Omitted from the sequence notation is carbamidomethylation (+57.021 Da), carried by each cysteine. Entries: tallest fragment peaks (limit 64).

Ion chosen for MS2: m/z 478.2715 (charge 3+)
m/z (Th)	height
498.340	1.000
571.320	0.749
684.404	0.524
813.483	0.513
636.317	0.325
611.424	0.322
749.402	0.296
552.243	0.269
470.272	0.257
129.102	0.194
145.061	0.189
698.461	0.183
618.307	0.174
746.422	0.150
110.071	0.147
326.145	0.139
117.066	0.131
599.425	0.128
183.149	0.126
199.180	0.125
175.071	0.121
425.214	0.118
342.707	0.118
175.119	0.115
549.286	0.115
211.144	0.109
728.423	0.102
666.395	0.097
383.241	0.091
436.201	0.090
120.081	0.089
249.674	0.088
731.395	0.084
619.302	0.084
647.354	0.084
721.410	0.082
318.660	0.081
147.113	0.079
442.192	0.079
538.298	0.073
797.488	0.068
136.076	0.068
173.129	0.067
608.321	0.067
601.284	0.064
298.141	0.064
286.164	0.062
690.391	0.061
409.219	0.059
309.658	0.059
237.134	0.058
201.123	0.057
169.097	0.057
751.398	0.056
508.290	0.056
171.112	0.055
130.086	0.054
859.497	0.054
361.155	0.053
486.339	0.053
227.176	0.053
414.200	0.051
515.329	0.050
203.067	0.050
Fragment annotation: 147.113 (y(1) +K), 383.241 (y(3) +HV), 470.272 (y(4) +S), 571.320 (y(5) +T), 286.164 (y(5)^2+), 684.404 (y(6) +L), 342.707 (y(6)^2+), 797.488 (y(7) +I), 436.201 (b(3) +KFC), 549.286 (b(4) +L), 636.317 (b(5) +S), 318.660 (b(5)^2+), 749.402 (b(6) +I), 129.102 (y(1)-H2O), 130.086 (y(1)-NH3), 666.395 (y(6)-H2O), 618.307 (b(5)-H2O), 309.658 (b(5)-H2O^2+), 731.395 (b(6)-H2O), 608.321 (a(5)), 721.410 (a(6)), 326.145 (int(TSH)), 361.155 (int(CLS)), 425.214 (int(TSHV)), 110.071 (H immonium), 120.081 (F immonium)
Sequence: KFCLSILTSHVK - 99%
Mods: only the fixed ones | Molecular formula: C65H109N17O17S | Calculated monoisotopic mass: 1431.7908 Da | Precursor error: +1.3 ppm | Protein: Elongator complex protein 1 (Elp1, Q7TT37) | Location: 835-846 | Precursor neutral mass: 1431.793 Da | Residues the ladder does not order: K1-C3, H10-V11

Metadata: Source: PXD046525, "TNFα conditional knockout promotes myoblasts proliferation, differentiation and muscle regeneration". The sample is from Mus musculus. Enzyme used for proteolysis: trypsin. These are HCD spectra acquired on Orbitrap Exploris 480.